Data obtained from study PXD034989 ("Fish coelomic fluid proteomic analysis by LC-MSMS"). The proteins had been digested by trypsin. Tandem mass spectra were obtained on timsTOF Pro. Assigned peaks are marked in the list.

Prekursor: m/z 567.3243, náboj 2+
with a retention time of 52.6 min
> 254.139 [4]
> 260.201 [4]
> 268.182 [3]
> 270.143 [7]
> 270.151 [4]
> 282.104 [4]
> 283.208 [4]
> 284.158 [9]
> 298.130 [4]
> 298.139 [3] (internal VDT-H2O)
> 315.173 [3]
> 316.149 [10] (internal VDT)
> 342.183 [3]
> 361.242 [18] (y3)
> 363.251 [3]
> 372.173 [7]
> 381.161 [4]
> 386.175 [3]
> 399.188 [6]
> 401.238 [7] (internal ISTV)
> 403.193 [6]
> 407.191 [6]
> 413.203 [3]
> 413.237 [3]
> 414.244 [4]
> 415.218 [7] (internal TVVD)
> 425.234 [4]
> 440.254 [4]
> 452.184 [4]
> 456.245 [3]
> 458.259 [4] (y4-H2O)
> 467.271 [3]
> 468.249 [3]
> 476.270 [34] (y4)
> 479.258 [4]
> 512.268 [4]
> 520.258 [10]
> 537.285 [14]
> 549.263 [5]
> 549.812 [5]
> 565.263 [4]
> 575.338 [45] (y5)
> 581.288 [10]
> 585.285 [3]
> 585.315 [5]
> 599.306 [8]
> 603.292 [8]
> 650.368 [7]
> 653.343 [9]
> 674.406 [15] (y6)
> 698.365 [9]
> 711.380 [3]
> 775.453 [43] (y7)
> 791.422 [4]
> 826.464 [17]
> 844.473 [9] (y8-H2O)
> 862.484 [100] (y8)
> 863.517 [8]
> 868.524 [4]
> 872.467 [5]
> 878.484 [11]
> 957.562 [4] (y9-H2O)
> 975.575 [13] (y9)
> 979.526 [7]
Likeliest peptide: GTISTVVDTLK
Confidence in the match: 99%
Mods: none; Elemental formula: C49H88N12O18; Calculated monoisotopic mass: 1132.6340 Da; Matched intensity: 52%; Bonds covered: 7 of 10; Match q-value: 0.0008; Protein: Apolipoprotein C-II (apoc2, A0A6P6R4V9); Residues: 67-77; Measured neutral mass: 1132.634 Da